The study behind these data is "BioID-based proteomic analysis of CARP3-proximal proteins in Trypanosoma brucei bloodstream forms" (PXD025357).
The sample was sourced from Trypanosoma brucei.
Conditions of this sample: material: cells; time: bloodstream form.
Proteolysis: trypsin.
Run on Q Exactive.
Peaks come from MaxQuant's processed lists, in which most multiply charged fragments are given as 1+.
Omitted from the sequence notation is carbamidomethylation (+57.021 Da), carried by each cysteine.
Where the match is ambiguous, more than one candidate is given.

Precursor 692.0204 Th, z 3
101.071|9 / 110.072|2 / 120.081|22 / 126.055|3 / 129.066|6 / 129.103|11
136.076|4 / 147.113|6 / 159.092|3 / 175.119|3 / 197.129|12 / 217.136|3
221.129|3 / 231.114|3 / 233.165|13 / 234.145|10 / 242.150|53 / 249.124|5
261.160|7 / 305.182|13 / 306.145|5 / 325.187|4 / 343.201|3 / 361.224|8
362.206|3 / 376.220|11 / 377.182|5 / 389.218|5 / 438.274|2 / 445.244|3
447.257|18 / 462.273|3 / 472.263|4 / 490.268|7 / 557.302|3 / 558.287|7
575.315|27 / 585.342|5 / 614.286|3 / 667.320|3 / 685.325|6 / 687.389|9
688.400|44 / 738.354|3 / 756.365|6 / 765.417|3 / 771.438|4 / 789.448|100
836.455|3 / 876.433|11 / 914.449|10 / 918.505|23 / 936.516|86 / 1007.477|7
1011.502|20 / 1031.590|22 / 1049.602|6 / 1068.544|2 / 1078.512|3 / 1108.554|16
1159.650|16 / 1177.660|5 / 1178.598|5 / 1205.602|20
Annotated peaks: y8 (914.449), y9 +P (1011.502), y10 +P (1108.554), y11 +P (1205.602), b9 (614.286), b10 +A (685.325), b11 +A (756.365), b10-H2O (667.320), b11-H2O (738.354)
First choice: SGGGAAAAAAALPPPPPISEEKD
Conf.: fairly confident
Molecular formula: C90H144N24O32 | Monoisotopic mass: 2073.0378 Da | Precursor error: +0.7 ppm | Intensity explained: 12% | Neutral mass: 2073.039 Da | Stretches of unproven order: S1-A9, P16-D23